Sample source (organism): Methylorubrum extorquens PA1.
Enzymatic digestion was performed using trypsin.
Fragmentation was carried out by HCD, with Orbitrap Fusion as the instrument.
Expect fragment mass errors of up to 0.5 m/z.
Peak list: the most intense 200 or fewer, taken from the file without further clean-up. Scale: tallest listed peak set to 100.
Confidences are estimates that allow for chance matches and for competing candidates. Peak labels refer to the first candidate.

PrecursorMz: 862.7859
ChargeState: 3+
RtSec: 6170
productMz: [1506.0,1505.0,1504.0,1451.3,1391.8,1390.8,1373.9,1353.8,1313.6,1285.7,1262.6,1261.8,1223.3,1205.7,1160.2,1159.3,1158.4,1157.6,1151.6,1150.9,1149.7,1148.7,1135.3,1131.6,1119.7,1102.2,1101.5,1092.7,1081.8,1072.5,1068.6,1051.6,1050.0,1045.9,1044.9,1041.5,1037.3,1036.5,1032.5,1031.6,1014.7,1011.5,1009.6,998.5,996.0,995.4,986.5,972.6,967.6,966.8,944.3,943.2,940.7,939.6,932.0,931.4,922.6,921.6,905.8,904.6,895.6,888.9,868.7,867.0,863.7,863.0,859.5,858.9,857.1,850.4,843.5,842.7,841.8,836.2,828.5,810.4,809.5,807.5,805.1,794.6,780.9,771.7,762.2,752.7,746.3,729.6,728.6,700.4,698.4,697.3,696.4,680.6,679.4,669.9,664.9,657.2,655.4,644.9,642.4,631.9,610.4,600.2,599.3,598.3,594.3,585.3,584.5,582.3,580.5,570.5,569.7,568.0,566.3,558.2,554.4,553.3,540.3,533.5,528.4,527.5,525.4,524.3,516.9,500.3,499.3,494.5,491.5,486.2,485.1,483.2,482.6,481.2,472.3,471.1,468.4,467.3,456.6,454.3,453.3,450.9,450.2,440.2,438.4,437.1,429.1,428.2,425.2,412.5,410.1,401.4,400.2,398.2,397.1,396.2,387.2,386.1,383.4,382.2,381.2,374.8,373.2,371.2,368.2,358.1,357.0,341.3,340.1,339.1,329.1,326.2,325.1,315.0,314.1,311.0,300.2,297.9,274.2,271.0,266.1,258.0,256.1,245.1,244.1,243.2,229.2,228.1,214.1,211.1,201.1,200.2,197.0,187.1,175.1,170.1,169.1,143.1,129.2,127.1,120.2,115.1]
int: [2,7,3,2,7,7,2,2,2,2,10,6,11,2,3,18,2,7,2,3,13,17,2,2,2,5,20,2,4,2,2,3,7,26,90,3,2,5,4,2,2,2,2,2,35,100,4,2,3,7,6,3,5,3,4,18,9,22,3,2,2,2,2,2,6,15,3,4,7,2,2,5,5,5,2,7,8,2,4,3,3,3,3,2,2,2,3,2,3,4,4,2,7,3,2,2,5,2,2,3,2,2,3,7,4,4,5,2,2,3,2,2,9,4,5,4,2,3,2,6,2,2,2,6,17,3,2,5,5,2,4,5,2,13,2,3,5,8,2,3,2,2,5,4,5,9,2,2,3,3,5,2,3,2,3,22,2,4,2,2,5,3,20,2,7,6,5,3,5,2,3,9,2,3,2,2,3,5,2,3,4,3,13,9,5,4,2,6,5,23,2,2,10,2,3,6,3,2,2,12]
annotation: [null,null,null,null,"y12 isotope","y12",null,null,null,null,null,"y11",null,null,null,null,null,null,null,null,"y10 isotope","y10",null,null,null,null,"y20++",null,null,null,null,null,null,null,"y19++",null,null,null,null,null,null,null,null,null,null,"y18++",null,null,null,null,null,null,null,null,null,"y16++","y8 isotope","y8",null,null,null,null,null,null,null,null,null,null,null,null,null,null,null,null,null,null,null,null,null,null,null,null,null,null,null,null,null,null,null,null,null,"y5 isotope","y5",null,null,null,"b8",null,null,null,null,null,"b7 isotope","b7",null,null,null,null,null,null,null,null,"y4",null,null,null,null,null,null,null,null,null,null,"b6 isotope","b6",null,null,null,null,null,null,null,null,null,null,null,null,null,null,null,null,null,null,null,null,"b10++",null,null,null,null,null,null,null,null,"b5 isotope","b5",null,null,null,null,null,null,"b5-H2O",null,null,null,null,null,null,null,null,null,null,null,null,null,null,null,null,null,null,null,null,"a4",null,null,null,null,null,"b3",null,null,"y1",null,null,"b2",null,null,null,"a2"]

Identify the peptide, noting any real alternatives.
AAGADIVGAEDLLEIVQGGKIEFDR (99%)

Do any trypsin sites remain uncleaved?
No cut occurred after K20, so the count is 1.

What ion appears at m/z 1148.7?
m/z 1148.7, ion y10, the last 10 residues (VQGGKIEFDR), charge 1+.

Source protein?
Large ribosomal subunit protein uL1 (rplA, A9W8M1), residues 89 to 113.

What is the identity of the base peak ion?
m/z 995.4 is labelled y18++, which refers to the last 18 residues (GAEDLLEIVQGGKIEFDR), charge 2+.